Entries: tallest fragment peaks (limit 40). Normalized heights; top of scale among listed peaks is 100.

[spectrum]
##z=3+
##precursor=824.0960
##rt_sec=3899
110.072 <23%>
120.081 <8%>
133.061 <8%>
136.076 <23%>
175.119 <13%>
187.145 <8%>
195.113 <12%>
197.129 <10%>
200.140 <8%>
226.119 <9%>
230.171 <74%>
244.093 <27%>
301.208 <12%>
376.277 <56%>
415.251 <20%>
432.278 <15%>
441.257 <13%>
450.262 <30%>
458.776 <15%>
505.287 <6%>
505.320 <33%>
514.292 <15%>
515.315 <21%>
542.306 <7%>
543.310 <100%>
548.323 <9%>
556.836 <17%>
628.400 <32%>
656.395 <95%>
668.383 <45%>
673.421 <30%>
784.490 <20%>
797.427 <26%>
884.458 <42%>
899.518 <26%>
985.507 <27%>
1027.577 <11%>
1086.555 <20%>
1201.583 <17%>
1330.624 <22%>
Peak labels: y1 +K[TMT6plex] at 376.277, y2 +E at 505.320, y3 +Y at 668.383, y4 +E at 797.427, y5 +S at 884.458, y6 +T at 985.507, y7 +T at 1086.555, y8 +D at 1201.583, y9 +E at 1330.624, b5 at 784.490, b6 +D at 899.518, b6^2 at 450.262, b7 +Q at 1027.577, b7^2 at 514.292, b6-H2O^2 at 441.257, b7-H2O^2 at 505.287, internal DQ at 244.093, imm. Y at 136.076, cleaved tag at 230.171
Rank 1: ANQIK[TMT6plex]DQIEDTTSEYEK[TMT6plex]
Estimated confidence: 99%
Chemical formula: C100[13C]8H174N24[15N]2O39; Theoretical neutral mass: 2469.2641 Da; Share of listed intensity explained: 53%; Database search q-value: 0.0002; Protein: Heat shock protein 60A (Hsp60A, O02649); Observed mass: 2469.266 Da; Stretches of unproven order: A1-K5

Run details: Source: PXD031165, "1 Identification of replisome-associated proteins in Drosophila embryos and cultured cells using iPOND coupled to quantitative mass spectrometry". The sample under study is from Drosophila melanogaster. The sample: extract: iPOND streptavidin pull-down of EdU-labelled nascent chromatin; multiplexed conditions: EdU pulse and thymidine chase replicates. Protein digestion was performed with trypsin. The spectra were recorded with HCD fragmentation.